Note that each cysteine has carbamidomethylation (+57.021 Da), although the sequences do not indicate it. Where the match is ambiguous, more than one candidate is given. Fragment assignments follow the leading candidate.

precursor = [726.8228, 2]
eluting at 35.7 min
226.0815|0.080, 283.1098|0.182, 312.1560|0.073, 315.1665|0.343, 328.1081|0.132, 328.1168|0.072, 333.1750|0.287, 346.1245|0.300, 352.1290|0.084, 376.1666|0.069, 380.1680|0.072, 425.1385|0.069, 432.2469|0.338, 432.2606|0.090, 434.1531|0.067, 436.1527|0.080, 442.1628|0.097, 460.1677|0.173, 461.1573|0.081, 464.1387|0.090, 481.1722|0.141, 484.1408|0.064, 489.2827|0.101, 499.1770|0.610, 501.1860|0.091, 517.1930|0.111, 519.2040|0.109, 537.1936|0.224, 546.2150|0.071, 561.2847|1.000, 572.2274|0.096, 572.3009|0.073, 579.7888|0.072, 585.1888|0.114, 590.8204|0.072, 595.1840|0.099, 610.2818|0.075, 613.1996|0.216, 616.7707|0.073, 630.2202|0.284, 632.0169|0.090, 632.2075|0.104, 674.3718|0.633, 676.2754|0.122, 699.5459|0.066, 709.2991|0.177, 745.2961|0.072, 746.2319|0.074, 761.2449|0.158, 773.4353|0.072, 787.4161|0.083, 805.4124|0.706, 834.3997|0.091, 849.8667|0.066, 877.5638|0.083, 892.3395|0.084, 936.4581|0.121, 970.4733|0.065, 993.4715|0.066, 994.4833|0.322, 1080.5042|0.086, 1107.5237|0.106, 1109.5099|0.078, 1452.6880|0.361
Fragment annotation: 315.1665 is y3-H2O | 328.1168 is b3-H2O | 333.1750 is y3 | 346.1245 is b3 | 432.2469 is y4 | 434.1531 is internal NGMM | 442.1628 is b4-H2O | 460.1677 is b4 | 499.1770 is b5-H2O | 517.1930 is b5 | 561.2847 is y5 | 610.2818 is y11-NH3^2 | 630.2202 is b6-H2O | 674.3718 is y6 | 761.2449 is b7-H2O | 787.4161 is y7-H2O | 805.4124 is y7 | 892.3395 is b8 | 936.4581 is y8 | 993.4715 is y9 | 1107.5237 is y10
Leading candidate: ESENGMMLEVEGK [0.99]
PTMs: none; Formula: C58H97N15O24S2; Theoretical neutral mass: 1451.6272 Da; Error: +2.6 ppm; Intensity explained: 55%; Cleavages seen: 8 of 12; Neutral mass: 1451.631 Da; Order taken from the database: E1-E3, E11-K13

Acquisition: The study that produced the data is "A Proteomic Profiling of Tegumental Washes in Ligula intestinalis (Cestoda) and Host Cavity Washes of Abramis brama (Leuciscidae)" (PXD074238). Conditions of this sample: extract: PBS wash with protease inhibitors. Peptides were generated by digestion with trypsin. Acquisition instrument: timsTOF Pro.